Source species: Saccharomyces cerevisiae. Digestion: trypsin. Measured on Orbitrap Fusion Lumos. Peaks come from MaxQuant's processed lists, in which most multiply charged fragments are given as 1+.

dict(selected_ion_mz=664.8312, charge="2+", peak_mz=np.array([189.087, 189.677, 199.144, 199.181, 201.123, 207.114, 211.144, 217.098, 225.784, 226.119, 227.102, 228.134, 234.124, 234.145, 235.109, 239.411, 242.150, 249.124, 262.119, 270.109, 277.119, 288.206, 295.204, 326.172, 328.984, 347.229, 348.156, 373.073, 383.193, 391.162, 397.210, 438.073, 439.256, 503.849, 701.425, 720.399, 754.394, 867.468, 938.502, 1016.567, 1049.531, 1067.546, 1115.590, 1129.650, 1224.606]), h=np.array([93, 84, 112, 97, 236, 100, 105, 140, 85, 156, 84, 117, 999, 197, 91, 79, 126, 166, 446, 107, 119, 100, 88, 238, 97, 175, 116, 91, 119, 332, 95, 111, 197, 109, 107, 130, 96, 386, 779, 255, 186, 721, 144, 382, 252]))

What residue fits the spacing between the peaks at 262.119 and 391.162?
It works out to 129.043, which fits glutamate (E) (residue mass 129.043).

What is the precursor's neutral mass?
Subtract 1.00728 from the m/z and multiply the result by 2: 1327.648 Da.

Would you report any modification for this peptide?
No reportable modification.

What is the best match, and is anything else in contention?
{"NFEAFEMLLSK": "99%"}

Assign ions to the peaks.
internal-LS 201.123, a2+ 234.124, y2+ 234.145, internal-FE-CO 249.124, b2+ 262.119, internal-FE 277.119, y3+ 347.229, internal-FEA 348.156, b3+ 391.162, y6+ 720.399, y7+ 867.468, y8+ 938.502, y9-H2O+ 1049.531, y9+ 1067.546

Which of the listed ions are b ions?
b2 and b3.

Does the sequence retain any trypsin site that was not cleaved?
Missed sites: 0.

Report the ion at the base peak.
m/z 234.124 is identified as a2+, representing the first 2 residues (NF), charge 1+, minus CO.

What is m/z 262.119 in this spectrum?
For m/z 262.119, the assignment is b2+: the first 2 residues (NF), charge 1+.